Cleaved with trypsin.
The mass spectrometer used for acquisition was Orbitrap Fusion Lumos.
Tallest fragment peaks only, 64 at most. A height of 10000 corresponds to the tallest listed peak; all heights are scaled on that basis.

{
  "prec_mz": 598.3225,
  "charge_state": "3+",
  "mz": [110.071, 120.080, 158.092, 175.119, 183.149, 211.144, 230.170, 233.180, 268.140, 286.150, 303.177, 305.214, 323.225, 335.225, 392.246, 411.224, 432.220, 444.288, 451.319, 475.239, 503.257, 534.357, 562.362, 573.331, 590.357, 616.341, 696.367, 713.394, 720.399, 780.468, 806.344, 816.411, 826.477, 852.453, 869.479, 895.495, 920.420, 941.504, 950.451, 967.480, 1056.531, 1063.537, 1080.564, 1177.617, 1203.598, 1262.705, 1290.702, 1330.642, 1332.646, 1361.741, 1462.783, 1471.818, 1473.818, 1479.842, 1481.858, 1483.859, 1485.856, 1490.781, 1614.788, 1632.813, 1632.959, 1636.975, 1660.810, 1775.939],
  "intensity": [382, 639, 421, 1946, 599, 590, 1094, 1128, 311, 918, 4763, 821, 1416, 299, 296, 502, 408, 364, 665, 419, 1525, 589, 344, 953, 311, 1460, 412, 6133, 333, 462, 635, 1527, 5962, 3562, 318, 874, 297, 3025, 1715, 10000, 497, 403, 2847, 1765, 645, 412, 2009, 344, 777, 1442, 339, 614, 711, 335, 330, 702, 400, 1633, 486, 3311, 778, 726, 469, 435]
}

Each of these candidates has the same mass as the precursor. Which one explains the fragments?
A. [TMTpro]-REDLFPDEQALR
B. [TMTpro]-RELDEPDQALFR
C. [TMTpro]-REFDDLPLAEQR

Result: C, [TMTpro]-REFDDLPLAEQR.

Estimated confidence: 0.99
Peak annotations: {"Imm-F": 120.080, "y1-NH3": 158.092, "y1": 175.119, "int. LP-CO": 183.149, "int. LP": 211.144, "y2-NH3": 286.150, "y2": 303.177, "intact tag": 305.214, "int. PLAE": 411.224, "y3": 432.220, "b5-H2O^2+": 475.239, "y4": 503.257, "a2": 562.362, "b2-NH3": 573.331, "b2": 590.357, "y5": 616.341, "y6-NH3": 696.367, "y6": 713.394, "b3-NH3": 720.399, "y7": 826.477, "b4": 852.453, "y8": 941.504, "b5-NH3": 950.451, "b5": 967.480, "y9": 1056.531, "b6-NH3": 1063.537, "b6": 1080.564, "b7": 1177.617, "y10": 1203.598, "a8": 1262.705, "b8": 1290.702, "y11": 1332.646, "b9": 1361.741, "a10": 1462.783, "b10": 1490.781}